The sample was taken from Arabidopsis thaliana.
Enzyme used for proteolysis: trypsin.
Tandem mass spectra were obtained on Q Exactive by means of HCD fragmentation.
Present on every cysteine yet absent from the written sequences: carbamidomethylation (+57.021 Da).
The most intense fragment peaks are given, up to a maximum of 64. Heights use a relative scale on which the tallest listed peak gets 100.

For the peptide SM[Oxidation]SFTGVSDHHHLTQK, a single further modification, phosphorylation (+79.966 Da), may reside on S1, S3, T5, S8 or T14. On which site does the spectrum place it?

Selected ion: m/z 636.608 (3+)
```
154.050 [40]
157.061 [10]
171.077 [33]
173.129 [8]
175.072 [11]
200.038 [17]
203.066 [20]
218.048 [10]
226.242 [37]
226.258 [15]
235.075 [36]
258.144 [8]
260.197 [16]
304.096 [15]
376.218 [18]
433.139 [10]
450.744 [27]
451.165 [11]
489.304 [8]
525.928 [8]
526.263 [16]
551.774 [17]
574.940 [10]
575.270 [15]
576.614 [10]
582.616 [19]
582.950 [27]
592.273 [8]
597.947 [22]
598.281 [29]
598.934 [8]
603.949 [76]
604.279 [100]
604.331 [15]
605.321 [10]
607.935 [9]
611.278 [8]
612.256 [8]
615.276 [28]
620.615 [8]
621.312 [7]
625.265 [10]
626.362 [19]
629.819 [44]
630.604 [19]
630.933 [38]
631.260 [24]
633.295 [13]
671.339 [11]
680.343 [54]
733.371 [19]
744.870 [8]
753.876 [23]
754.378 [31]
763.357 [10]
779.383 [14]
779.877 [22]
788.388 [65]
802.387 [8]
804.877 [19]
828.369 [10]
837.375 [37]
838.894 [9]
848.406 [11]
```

For b2 at 235.075 and y14 2+ at 837.375, S3 gives a match and placement on S1 gives none. Localization to S3 is in line with y12 2+ at 680.343 and y13 2+ at 753.876; localization to T5 is not. The ions y11 2+ at 629.819, y12 2+ at 680.343 and y13 2+ at 753.876 fit S3 and not S8. Modification site S3, peptide SM[Oxidation]S[Phospho]FTGVSDHHHLTQK.

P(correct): 95%
Identified fragments: 376.218 -> y3, 489.304 -> y4, 626.362 -> y5, 450.744 -> y7 2+, 551.774 -> y9 2+, 629.819 -> y11 2+, 680.343 -> y12 2+, 753.876 -> y13 2+, 837.375 -> y14 2+, 235.075 -> b2, 258.144 -> y2-NH3, 671.339 -> y12-H2O 2+, 744.870 -> y13-H2O 2+, 788.388 -> y14-H3PO4 2+, 828.369 -> y14-H2O 2+, 171.077 -> b2-CH4SO, 304.096 -> b3-H3PO4, 451.165 -> b4-H3PO4, 603.949 -> p-H3PO4 3+, 615.276 -> p-CH4SO 3+, 630.604 -> p-H2O 3+, 630.933 -> p-NH3 3+, 175.072 -> SD-CO internal, 203.066 -> SD internal, 604.279 -> p-H3PO4 3+ iso1, 754.378 -> y13 2+ iso1